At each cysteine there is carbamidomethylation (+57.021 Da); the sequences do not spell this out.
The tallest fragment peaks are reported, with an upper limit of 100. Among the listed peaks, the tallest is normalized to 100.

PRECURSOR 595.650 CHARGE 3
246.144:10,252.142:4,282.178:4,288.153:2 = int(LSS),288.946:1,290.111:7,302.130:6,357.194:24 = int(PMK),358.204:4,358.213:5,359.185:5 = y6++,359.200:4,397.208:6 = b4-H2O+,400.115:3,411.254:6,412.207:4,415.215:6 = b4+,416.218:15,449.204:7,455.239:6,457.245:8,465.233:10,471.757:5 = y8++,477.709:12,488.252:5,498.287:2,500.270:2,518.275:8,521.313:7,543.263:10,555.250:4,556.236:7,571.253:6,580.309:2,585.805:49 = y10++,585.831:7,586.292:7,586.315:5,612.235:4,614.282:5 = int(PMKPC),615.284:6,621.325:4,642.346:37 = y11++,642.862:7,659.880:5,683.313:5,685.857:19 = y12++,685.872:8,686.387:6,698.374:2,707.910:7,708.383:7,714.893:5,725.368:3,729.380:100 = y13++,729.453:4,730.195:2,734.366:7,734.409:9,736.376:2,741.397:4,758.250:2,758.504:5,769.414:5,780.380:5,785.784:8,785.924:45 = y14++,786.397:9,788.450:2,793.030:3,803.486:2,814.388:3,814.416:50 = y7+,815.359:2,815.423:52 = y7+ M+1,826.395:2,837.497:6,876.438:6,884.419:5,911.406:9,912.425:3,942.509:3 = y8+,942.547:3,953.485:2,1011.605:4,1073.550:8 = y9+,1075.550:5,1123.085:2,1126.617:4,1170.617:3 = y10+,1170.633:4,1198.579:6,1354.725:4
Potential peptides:
- DVLSSLPMKPCPEAIK | 99%
Mods: only the fixed ones
Molecular formula: C78H133N19O24S2
Share of listed intensity explained: 51%
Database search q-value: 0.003
Order taken from the database: D1-V2, C11-K16

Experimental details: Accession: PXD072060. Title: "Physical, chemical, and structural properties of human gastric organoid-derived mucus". Species listed for the study: Homo sapiens and Sus scrofa domesticus. Enzyme: trypsin. Spectra from Bruker Daltonics timsTOF series.